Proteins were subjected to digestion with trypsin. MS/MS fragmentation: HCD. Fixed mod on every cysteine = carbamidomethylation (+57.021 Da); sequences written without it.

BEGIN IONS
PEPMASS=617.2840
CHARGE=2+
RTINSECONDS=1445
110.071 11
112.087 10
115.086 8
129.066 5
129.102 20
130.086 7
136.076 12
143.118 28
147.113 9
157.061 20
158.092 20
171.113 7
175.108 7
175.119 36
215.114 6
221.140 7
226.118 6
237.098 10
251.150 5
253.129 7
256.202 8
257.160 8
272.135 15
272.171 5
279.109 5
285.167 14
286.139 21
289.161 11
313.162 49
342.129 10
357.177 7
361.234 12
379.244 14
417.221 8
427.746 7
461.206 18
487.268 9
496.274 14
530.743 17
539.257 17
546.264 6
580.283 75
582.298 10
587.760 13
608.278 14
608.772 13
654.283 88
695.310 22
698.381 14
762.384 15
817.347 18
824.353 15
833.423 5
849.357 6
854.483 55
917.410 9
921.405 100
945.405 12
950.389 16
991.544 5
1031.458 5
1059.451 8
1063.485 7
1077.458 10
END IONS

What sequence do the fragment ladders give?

Precursor (2+) at m/z 617.2840: neutral mass 1232.553 Da.

From the C-terminus, the y series, with water plus one proton (19.018) as its origin:
y1 175.119: +156.101 = R
y ion 289.161: +114.042 = a gap consistent with N, or G + G
y ion 417.221: +128.060 = Q
y ion 580.283: +163.062 = Y
y ion 695.310: +115.027 = D
y ion 824.353: +129.043 = E
y ion 921.405: +97.052 = P
MH+ exceeds the last y ion by 312.16, corresponding to a gap (residues unknown)

b series | from N-terminus | start H+ (1.007):
b1 157.061: +156.054 = N with the terminal +42.01
b2 313.162: +156.101 = R
b4 539.257: +226.095 = a mass that would fit E + P
b5 654.283: +115.026 = D
b6 817.347: +163.064 = Y
b7 945.405: +128.058 = Q
b ion 1059.451: +114.046 = a gap consistent with N, or G + G
Whole peptide (MH+, less water) minus the last b ion: 156.10 = R

That gives [+42.0106]-NRPEDYQ[114.046]R; these steps do not settle the rest.

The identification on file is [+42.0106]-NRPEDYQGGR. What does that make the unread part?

114.046 = GG (calculated 114.043)
Peptide mass: 1232.553 Da (calculated).

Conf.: 99%
Explained peaks:
imm. R-17: 112.09
a1: 129.07
imm. Y: 136.08
b1: 157.06
y1-17: 158.09
y1: 175.12
y2-17: 215.11
y3-17: 272.14
a2: 285.17
y3: 289.16
b2: 313.16
int PED: 342.13
y4: 417.22
y8^2+: 461.21
y9-17^2+: 530.74
b4: 539.26
y5: 580.28
precursor-18^2+: 608.28
precursor-17^2+: 608.77
b5: 654.28
y6: 695.31
b6: 817.35
y7: 824.35
a7: 917.41
y8: 921.41
b7: 945.41
a9: 1031.46
b9: 1059.45